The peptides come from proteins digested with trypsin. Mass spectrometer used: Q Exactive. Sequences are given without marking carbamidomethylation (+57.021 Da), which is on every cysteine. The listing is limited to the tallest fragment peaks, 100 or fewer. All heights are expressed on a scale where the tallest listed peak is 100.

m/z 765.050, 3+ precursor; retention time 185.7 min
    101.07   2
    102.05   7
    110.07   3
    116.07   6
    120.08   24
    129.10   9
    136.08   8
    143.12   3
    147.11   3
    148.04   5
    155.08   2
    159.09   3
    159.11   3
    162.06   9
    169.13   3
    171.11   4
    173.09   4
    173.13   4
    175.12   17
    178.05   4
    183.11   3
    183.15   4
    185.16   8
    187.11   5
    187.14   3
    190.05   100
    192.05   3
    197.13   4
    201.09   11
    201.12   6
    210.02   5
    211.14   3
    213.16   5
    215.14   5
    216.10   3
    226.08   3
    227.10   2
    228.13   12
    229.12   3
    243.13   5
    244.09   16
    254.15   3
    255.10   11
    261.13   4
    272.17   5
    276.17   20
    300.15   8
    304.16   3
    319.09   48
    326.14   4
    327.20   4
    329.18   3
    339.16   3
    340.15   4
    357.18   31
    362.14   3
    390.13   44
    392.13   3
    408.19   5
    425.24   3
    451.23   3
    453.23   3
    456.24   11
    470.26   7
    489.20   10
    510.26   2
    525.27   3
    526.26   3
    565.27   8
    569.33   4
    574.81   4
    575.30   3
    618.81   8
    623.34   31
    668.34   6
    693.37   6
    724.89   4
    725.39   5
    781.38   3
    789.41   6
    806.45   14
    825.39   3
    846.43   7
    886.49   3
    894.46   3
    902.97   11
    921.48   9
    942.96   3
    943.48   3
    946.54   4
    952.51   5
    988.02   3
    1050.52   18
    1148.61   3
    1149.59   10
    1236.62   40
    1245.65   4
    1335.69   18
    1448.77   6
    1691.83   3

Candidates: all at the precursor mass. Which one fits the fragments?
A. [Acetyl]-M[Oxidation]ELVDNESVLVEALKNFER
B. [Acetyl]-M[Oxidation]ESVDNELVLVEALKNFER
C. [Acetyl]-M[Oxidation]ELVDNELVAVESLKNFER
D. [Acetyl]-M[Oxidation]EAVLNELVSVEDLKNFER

D fits best. Matched b and y ions by option: 9 for A, 9 for B, 9 for C and 24 for D.

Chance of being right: 99%
Labelled peaks: immonium E = 102.05, immonium F = 120.08, int(AV-CO) = 143.12, int(VS-CO) = 159.11, a1 = 162.06, int(AV) = 171.11, int(EA-CO) = 173.09, y1 = 175.12, int(VL-CO) = 185.16, int(VS) = 187.11, b1 = 190.05, int(EA) = 201.09, int(VE-CO) = 201.12, int(VL) = 213.16, int(EL-CO) = 215.14, int(NE-CO) = 216.10, int(NE-H2O) = 226.08, int(LN) = 228.13, int(VE) = 229.12, int(EL) = 243.13, int(NE) = 244.09, b2-CH4SO = 255.10, int(EAV) = 300.15, y2 = 304.16, b2 = 319.09, b3-CH4SO = 326.14, int(VLN) = 327.20, int(LNE-H2O) = 339.16, int(LNE) = 357.18, a3 = 362.14, b3 = 390.13, y3 = 451.23, int(VLNE) = 456.24, int(LNEL) = 470.26, b4 = 489.20, y4 = 565.27, y9^2 = 575.30, y10^2 = 618.81, y5 = 693.37, y12^2 = 724.89, y12^2 M+1 = 725.39, y13^2 = 789.41, y6 = 806.45, y14^2 = 846.43, y15-NH3^2 = 894.46, y15^2 = 902.97, y7 = 921.48, y16^2 = 952.51, y17^2 = 988.02, y8 = 1050.52, y9 = 1149.59, y10 = 1236.62, y11 = 1335.69, y12 = 1448.77